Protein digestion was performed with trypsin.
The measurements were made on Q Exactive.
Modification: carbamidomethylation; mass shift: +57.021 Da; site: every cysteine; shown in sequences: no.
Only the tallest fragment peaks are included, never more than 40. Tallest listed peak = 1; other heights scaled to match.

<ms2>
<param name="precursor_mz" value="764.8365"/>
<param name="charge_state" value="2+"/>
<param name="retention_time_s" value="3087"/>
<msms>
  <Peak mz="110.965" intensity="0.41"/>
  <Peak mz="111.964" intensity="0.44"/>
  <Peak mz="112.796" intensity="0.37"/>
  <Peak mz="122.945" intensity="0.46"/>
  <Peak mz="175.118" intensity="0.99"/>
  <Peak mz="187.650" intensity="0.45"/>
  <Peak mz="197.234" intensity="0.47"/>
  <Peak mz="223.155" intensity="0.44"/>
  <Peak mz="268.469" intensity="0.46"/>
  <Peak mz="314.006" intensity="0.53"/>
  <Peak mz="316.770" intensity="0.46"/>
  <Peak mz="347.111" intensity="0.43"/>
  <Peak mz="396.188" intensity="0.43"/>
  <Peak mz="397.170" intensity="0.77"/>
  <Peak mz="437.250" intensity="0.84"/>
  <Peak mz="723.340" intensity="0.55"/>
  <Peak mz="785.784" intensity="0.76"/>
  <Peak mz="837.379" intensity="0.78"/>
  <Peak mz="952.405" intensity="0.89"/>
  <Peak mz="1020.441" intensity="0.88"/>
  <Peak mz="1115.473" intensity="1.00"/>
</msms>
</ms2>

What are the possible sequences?
QGLDYDNNGDYVR
Assignment confidence: 99%

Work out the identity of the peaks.
1115.473 (y9) | 175.118 (y1) | 952.405 (y8) | 437.250 (y3) | 837.379 (y7) | 397.170 (b4-NH3) | 723.340 (y6) | 396.188 (b4-H2O)